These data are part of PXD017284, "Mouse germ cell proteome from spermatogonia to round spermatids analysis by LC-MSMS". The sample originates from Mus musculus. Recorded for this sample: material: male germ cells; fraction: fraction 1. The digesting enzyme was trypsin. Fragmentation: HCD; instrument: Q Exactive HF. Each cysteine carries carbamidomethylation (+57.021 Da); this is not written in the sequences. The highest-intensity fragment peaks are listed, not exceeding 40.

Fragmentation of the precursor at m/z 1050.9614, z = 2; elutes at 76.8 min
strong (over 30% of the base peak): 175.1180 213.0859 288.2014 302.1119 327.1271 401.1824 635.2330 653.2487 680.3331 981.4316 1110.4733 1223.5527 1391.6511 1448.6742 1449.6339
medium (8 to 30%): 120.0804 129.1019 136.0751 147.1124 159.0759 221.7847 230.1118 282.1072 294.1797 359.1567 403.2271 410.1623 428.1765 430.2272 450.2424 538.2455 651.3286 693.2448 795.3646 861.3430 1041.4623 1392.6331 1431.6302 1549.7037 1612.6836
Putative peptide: (-17.03)-QNPDNTGPALEWDNYDLR [firm]
Elemental formula: C91H129N25O33; Protein match: E3 SUMO-protein ligase RanBP2 (Ranbp2, Q9ERU9); Species: Mus musculus; Measured neutral mass: 2099.908 Da; Order not fixed by the main ion series: Q1-T6, P8-A9, N14-Y15
Ions assigned: imm Y at 136.0751, y(1) at 175.1180, internal PD at 213.0859, y(2) at 288.2014, internal WD at 302.1119, internal NPD at 327.1271, y(3) at 403.2271, internal PDNT at 428.1765, b(6)-H2O at 635.2330, b(6) at 653.2487, y(5) at 680.3331, b(7)-NH3 at 693.2448, y(6) at 795.3646, y(7) at 981.4316, y(8) at 1110.4733, y(9) at 1223.5527, y(11) at 1391.6511, y(12) at 1448.6742
Further peaks fit a co-eluting peptide: SAAEMYGSSFDLDYDFQR, 2+, precursor 1051.44. Ions: b(2) at 159.0759, b(3) at 230.1118, b(4) at 359.1567, y(3) at 450.2424, y(13) at 1612.6836